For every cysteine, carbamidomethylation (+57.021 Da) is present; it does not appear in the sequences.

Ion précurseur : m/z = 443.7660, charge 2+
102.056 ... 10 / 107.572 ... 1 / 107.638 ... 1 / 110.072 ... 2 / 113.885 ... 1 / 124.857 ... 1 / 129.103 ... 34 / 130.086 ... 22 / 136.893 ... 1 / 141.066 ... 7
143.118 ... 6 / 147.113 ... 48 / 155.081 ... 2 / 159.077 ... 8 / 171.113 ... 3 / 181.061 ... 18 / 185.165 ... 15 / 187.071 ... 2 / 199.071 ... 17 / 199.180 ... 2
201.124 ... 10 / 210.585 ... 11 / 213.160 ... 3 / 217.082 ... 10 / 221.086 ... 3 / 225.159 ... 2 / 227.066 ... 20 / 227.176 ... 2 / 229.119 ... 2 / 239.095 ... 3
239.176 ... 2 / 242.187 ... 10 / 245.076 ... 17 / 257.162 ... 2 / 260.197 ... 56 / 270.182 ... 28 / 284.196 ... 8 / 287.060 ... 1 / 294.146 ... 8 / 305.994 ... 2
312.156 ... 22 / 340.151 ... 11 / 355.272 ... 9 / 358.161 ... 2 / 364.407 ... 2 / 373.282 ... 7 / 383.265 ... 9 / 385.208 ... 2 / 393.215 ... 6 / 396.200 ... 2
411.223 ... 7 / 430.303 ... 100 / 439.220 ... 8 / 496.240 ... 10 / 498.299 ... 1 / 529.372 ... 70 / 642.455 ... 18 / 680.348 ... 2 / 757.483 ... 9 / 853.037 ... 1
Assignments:
| m/z | ion |
|---|---|
| 430.303 | y4 |
| 529.372 | y5 |
| 260.197 | y2 |
| 147.113 | y1 |
| 129.103 | y1-H2O |
| 270.182 | int IVG |
| 130.086 | y1-NH3 |
| 227.066 | b2-H2O |
| 642.455 | y6 |
| 245.076 | b2 |
| 185.165 | int IV-CO |
| 340.151 | b3-H2O |
| 102.056 | a1 |
| 201.124 | int DI-CO |
| 217.082 | a2 |
| 242.187 | y2-H2O |
| 496.240 | b5-H2O |
| 757.483 | y7 |
| 355.272 | y3-H2O |
| 383.265 | int IVGI |
| 439.220 | b4-H2O |
| 284.196 | int GII |
| 373.282 | y3 |
| 143.118 | int GI-CO |
| 171.113 | int GI |
| 213.160 | int IV |
| 385.208 | int DIVG |
| 229.119 | int DI |
| 358.161 | b3 |
| 199.180 | int II-CO |
| 227.176 | int II |
Best hit: EDIVGIIK
ID confidence: 0.99
Mods: none
Formula: C40H71N9O13
Calculated mass: 885.5171 Da
Bond coverage: 7 of 7
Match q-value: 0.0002
Protein's organism: Clostridioides difficile
Measured neutral mass: 885.517 Da
Order not fixed by the main ion series: none

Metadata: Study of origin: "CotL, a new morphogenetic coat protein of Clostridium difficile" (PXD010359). Source organism: Clostridioides difficile 630. Sample conditions: strain: 630; material: spores; extract: total spore proteins, urea 8 M. Proteins were cut into peptides with trypsin. MS2 spectra: HCD, acquired on Q Exactive HF.